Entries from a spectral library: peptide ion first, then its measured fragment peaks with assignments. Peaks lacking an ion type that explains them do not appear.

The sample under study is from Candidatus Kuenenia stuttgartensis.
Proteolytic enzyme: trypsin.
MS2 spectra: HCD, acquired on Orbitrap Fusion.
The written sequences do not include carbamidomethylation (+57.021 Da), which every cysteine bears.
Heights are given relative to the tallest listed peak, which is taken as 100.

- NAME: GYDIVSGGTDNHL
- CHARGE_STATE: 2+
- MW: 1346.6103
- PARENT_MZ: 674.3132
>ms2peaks
136.077 | 11 <immonium Y>
169.098 | 1 <internal-VS-H2O>
185.166 | 5 <internal-IV-CO>
187.109 | 2 <internal-VS>
193.098 | 33 <a2>
201.125 | 17 <internal-DI-CO>
213.161 | 3 <internal-IV>
221.093 | 27 <b2>
229.120 | 8 <internal-DI>
251.152 | 2 <y2-H2O>
252.111 | 3 <internal-NH>
269.162 | 18 <y2>
279.099 | 6 <internal-YD>
328.189 | 3 <internal-DIV>
336.121 | 100 <b3>
366.179 | 3 <y3-NH3>
367.138 | 1 <internal-DNH>
383.206 | 12 <y3>
392.184 | 1 <internal-YDI>
421.211 | 20 <a4>
449.206 | 16 <b4>
481.207 | 2 <y4-NH3>
498.234 | 5 <y4>
520.280 | 7 <a5>
548.275 | 3 <b5>
599.282 | 4 <y5>
607.310 | 1 <a6>
635.308 | 1 <b6>
638.292 | 2 <y6-H2O>
639.276 | 2 <y6-NH3>
656.304 | 11 <y6>
695.315 | 4 <y7-H2O>
696.296 | 4 <y7-NH3>
713.325 | 35 <y7>
782.347 | 13 <y8-H2O>
783.330 | 14 <y8-NH3>
800.358 | 96 <y8>
881.416 | 11 <y9-H2O>
882.399 | 7 <y9-NH3>
899.427 | 62 <y9>
995.486 | 1 <y10-NH3>
1012.512 | 9 <y10>
1109.530 | 2 <y11-H2O>
1110.514 | 2 <y11-NH3>
1127.539 | 10 <y11>
Estimated confidence: 99%